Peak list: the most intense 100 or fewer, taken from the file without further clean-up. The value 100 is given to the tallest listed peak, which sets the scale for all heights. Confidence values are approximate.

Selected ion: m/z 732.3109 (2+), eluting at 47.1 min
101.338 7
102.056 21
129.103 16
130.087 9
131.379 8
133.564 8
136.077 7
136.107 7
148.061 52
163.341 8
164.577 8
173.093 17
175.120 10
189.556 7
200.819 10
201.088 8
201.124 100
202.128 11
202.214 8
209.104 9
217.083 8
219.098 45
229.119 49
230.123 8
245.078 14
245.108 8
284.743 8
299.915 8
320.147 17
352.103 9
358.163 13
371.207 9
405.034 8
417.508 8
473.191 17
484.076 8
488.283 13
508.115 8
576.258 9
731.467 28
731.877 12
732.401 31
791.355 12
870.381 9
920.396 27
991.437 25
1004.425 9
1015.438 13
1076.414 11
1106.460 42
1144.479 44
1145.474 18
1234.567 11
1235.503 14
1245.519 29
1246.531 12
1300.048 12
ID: DLEDAEDRAETAE
Est. probability: 99%
Chemical formula: C57H90N16O29
Monoisotopic mass: 1462.6060 Da
Precursor error: +0.9 ppm
Bond coverage: 9 of 12
Annotation:
201.12	a2
148.06	y1
229.12	b2
219.10	y2
1144.48	b10
1106.46	y10
1245.52	b11
920.40	y8
991.44	y9
102.06	imm(E)
1145.47	b10 iso1
473.19	b4
173.09	int TA
320.15	y3
245.08	int ED
1235.50	y11
358.16	b3
1015.44	b9
791.36	y7
1246.53	b11 iso1
202.13	a2 iso1
230.12	b2 iso1
217.08	int ED-CO
201.09	y2-H2O

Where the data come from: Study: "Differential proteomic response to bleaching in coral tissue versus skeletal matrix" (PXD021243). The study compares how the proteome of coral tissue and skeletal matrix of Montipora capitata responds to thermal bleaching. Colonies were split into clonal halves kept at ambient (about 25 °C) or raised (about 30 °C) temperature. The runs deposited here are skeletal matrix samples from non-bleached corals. Sample details: organism: Montipora capitata; material: skeletal matrix; treatment: non-bleached. Proteolysis: trypsin. Spectra from Q Exactive, fragmentation method HCD.